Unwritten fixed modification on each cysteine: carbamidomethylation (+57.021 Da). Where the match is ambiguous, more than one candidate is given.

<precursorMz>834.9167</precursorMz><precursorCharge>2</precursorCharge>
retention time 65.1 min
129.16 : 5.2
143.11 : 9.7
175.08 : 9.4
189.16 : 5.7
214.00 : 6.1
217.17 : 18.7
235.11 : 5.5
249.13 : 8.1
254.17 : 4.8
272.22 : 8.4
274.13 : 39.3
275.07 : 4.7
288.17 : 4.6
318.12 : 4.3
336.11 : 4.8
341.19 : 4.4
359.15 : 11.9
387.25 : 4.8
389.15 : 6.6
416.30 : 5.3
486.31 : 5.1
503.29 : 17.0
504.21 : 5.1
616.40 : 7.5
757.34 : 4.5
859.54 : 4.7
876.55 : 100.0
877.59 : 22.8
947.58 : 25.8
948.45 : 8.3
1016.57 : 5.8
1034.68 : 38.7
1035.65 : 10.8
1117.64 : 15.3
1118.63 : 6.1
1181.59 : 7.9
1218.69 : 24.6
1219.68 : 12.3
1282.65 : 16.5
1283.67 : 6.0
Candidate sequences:
1) SEGITM[+15.9949]SAPYLSQLR (high, 99%)
Modified residues: oxidation on M6 | Theoretical neutral mass: 1667.8189 Da | Precursor error: -0.0 ppm | Matched intensity: 74% | Bonds covered: 12 of 14 | Precursor neutral mass: 1667.819 Da
Fragment ions:
m/z 876.55: y7
m/z 274.13: b3
m/z 1034.68: y9
m/z 947.58: y8
m/z 877.59: y7 13C
m/z 217.17: b2
m/z 503.29: y4
m/z 1282.65: y11
m/z 359.15: a4
m/z 1035.65: y9 13C
m/z 175.08: y1
m/z 948.45: y8 13C
m/z 1181.59: y10
m/z 616.40: y5
m/z 1283.67: y11 13C
m/z 1016.57: y9-18
m/z 189.16: a2
m/z 416.30: y3
m/z 486.31: y4-17
m/z 504.21: y4 13C
m/z 387.25: b4
m/z 859.54: y7-17
m/z 288.17: y2

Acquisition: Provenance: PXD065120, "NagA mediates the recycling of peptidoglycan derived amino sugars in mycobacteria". Species: Mycolicibacterium smegmatis. The proteins were cleaved with trypsin. The instrument in this experiment was Orbitrap Fusion. Fragment m/z values are accurate only to about 0.5.